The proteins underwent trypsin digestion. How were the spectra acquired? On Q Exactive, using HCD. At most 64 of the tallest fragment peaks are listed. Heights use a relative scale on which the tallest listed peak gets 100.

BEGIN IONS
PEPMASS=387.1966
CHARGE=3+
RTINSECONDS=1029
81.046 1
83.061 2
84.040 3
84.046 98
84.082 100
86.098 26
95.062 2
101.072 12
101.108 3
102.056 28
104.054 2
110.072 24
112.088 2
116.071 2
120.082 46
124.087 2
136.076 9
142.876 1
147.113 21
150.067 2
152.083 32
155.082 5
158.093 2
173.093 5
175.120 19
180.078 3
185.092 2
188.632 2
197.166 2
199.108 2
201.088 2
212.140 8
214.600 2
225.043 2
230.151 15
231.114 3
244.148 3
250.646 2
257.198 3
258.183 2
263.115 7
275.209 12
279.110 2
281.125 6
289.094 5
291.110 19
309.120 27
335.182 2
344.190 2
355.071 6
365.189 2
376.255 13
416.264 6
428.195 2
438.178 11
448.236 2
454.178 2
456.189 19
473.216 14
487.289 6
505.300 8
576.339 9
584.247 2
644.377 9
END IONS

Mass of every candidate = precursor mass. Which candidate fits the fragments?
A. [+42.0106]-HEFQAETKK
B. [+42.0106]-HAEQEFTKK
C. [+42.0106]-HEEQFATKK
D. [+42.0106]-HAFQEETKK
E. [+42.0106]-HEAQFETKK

Answer: A
Matched fragment ions of the b and y series: 10 for A, 5 for B, 6 for C, 6 for D and 7 for E.

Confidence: fairly confident
What each peak is:
mz,ion
147.113,y1+
275.209,y2+
376.255,y3+
188.632,y3++
505.300,y4+
576.339,y5+
180.078,b1+
309.120,b2+
456.189,b3+
584.247,b4+
257.198,y2-H2O+
258.183,y2-NH3+
487.289,y4-H2O+
244.148,y4-H2O++
344.190,y6-NH3++
291.110,b2-H2O+
438.178,b3-H2O+
152.083,a1+
281.125,a2+
428.195,a3+
84.046,immonium E-H2O
84.082,immonium K-NH3
101.072,immonium Q
101.108,immonium K
102.056,immonium E
110.072,immonium H
120.082,immonium F